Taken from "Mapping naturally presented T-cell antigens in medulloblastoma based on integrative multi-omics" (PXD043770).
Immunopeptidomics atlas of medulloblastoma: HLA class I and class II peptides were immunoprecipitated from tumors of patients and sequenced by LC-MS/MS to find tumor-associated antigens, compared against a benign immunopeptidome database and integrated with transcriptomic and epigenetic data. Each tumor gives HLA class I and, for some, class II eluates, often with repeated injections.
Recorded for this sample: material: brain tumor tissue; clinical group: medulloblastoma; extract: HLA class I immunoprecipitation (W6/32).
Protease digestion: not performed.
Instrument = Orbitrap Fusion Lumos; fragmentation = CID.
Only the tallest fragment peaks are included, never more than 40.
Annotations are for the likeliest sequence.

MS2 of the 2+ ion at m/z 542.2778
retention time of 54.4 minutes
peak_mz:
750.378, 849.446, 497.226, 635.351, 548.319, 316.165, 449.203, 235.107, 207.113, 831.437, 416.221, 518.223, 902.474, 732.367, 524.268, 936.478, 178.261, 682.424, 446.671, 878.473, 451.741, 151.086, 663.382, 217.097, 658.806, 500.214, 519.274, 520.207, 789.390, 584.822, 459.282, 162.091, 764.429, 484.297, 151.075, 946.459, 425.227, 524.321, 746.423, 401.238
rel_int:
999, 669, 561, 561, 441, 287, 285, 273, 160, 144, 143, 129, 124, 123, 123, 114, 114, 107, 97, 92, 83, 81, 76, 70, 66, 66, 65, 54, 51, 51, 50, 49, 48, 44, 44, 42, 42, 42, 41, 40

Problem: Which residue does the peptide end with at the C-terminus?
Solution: Residue: tyrosine (Y).

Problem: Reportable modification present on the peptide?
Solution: Modifications to report: none.

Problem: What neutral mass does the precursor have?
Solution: Applying (m/z − 1.00728) × 2 yields 1082.541 Da.

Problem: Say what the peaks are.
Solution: 750.378 -> y6 | 849.446 -> y7 | 635.351 -> y5 | 548.319 -> y4 | 316.165 -> b3-H2O | 449.203 -> b4 | 235.107 -> b2 | 207.113 -> a2 | 831.437 -> y7-H2O | 416.221 -> y7-H2O 2+ | 518.223 -> b5-H2O | 902.474 -> b8 | 732.367 -> y6-H2O | 936.478 -> y8 | 451.741 -> b8 2+ | 217.097 -> b2-H2O | 789.390 -> b7 | 425.227 -> y7 2+

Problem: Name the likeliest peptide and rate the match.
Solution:
- FSVDSPRIY | 0.99

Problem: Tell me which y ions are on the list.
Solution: y4, y5, y6, y7 and y8.

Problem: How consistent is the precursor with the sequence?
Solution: Calculated m/z 542.2771 implies an error of +1.3 ppm.

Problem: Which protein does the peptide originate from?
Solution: Inner nuclear membrane protein Man1 (LEMD3, Q9Y2U8), residues 398 to 406.